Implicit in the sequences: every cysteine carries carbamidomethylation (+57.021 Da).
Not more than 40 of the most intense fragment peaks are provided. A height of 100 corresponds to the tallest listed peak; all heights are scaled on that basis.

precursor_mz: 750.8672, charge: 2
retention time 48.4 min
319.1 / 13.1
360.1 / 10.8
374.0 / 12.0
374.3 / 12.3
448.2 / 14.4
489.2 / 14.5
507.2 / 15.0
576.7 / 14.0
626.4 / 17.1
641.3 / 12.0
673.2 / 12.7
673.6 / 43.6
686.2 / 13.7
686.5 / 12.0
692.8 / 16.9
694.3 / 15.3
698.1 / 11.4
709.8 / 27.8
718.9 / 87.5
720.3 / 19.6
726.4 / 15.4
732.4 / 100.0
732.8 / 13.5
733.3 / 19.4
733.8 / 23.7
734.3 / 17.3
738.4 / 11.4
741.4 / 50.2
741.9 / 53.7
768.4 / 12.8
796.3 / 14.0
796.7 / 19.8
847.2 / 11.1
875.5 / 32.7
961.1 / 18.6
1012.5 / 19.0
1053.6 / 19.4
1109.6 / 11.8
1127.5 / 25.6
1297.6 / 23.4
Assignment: M(ox)LLDHGATVVEDGK - fairly high, 90%
Formula: C63H105N17O23S | Calculated monoisotopic mass: 1499.7290 Da | Share of listed intensity explained: 26% | Backbone bonds with an ion: 6 of 13 | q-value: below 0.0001 | Protein: Ankyrin repeat protein (AB1Y20_006282, A0AB34J4Q2) | Taxon: Prymnesium parvum
Fragment ions:
319.1,y3
374.3,b3 or y7++
448.2,y4
489.2,b4
741.9,p-H2O++
875.5,y9
1012.5,y10
1053.6,b10
1109.6,y11-H2O
1127.5,y11
1297.6,b12

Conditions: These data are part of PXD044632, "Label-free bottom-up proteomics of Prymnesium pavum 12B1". The sample analysed here came from Prymnesium parvum. Recorded for this sample: strain: 12B1; material: lyophilized cell pellet; extract: tryptic peptides (urea/SDS lysate). The peptides result from digestion with trypsin. The spectra come from Orbitrap Fusion, and fragmentation was by CID. MS2 resolution: low (0.5 m/z tolerance).